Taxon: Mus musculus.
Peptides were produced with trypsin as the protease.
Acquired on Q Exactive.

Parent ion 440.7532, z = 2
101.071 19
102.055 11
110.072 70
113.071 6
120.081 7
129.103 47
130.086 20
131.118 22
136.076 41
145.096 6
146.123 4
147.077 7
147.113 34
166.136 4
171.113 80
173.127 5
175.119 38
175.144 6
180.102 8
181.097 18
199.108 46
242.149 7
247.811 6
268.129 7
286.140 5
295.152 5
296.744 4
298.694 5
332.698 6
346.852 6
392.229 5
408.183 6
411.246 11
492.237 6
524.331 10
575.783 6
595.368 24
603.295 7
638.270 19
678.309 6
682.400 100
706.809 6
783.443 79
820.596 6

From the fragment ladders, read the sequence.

Precursor at m/z 440.7532 and 2+, hence neutral mass 879.492 Da.

Starting from water plus a proton (19.018), the y series reads from the C-terminus:
y1 175.119: +156.101 = R
y3 411.246: +236.127 = a gap consistent with H + V
y4 524.331: +113.085 = L/I
y5 595.368: +71.037 = A
y6 682.400: +87.032 = S
y7 783.443: +101.043 = T
Between the last y ion and the whole peptide (MH+): 97.06 = P

b ions, from the N-terminus, starting at a proton (1.007):
b2 199.108: +198.101 = a gap consistent with P + T
b3 286.140: +87.032 = S

Combined: PTSAL<236.127>R. These steps give only the mass of each gap. Leu and Ile weigh the same, so both are written L.

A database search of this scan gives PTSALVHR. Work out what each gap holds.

VH weighs 236.127, for the gap of 236.127.
The peptide's calculated mass is 879.493 Da.

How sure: 99%
Explained peaks: 110.072 = imm H, 171.113 = a2+, 175.119 = y1+, 181.097 = b2-H2O+, 199.108 = b2+, 268.129 = b3-H2O+, 286.140 = b3+, 295.152 = y2-NH3+, 332.698 = y6-H2O++, 392.229 = y7++, 411.246 = y3+, 524.331 = y4+, 595.368 = y5+, 682.400 = y6+, 783.443 = y7+